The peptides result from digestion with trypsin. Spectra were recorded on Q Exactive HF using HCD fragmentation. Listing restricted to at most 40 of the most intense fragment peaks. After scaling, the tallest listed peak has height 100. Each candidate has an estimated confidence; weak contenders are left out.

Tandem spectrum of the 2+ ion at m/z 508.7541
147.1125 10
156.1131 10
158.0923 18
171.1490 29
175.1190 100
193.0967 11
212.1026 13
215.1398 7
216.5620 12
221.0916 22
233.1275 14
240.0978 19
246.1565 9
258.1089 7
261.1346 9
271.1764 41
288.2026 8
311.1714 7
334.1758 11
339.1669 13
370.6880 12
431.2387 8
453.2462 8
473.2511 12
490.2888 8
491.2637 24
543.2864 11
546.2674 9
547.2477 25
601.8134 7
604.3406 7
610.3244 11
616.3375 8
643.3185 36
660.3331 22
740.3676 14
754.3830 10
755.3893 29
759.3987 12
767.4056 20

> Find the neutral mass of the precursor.
1015.494 Da, which is the difference m/z − 1.00728 multiplied by 2.

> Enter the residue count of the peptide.
Residue count: 9.

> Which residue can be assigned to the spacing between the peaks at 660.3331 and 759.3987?
The separation is 99.0656, consistent with valine (V) at residue mass 99.0684.

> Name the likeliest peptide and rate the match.
EQVLGDEAR (confident)

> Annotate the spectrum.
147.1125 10 ?
156.1131 10 ?
158.0923 18 y(1)-NH3
171.1490 29 ?
175.1190 100 y(1)
193.0967 11 ?
212.1026 13 ?
215.1398 7 ?
216.5620 12 ?
221.0916 22 ?
233.1275 14 ?
240.0978 19 b(2)-H2O
246.1565 9 y(2)
258.1089 7 b(2)
261.1346 9 ?
271.1764 41 ?
288.2026 8 ?
311.1714 7 ?
334.1758 11 ?
339.1669 13 b(3)-H2O
370.6880 12 ?
431.2387 8 ?
453.2462 8 ?
473.2511 12 ?
490.2888 8 ?
491.2637 24 ?
543.2864 11 ?
546.2674 9 ?
547.2477 25 y(5)
601.8134 7 ?
604.3406 7 ?
610.3244 11 ?
616.3375 8 ?
643.3185 36 ?
660.3331 22 y(6)
740.3676 14 ?
754.3830 10 ?
755.3893 29 ?
759.3987 12 y(7)
767.4056 20 ?

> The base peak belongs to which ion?
The peak at m/z 175.1190 belongs to y(1), i.e. the last residue (R), charge 1+.